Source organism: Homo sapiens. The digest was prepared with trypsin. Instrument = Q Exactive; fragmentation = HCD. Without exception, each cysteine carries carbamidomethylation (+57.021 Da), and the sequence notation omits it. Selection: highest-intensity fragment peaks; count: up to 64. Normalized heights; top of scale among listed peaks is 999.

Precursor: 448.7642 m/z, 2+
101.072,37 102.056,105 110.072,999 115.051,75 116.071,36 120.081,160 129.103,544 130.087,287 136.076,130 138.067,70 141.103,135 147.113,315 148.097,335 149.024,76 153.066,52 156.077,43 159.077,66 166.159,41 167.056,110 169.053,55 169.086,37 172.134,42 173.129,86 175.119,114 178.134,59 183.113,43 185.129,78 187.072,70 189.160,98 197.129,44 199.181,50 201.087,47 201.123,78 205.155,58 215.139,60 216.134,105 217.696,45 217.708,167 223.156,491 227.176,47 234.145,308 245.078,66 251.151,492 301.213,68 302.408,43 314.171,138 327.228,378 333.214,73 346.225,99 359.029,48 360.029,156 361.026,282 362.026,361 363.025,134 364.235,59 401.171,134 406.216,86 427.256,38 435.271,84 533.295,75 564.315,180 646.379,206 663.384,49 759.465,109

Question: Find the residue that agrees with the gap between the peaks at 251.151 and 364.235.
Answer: The gap comes to 113.084. The residue that fits is leucine or isoleucine (L/I), residue mass 113.084.

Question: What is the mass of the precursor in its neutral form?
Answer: 895.514 Da, found by subtracting 1.00728 from the m/z and multiplying the difference by 2.

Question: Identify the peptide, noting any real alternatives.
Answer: HLLAEVSK (high)

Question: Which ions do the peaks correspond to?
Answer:
- imm. H, 110.072
- y1-H2O, 129.103
- b2, 251.151
- a2, 223.156
- y1, 147.113
- y2, 234.145
- y1-NH3, 130.087
- y6, 646.379
- b5, 564.315
- int. LAE, 314.171
- y7, 759.465
- imm. E, 102.056
- y2-H2O, 216.134
- b3-H2O, 346.225
- b4, 435.271
- int. LA, 185.129
- y5, 533.295
- y3, 333.214
- b3, 364.235
- int. LL-CO, 199.181
- b6, 663.384
- int. LL, 227.176
- int. AE, 201.087
- int. LLAE, 427.256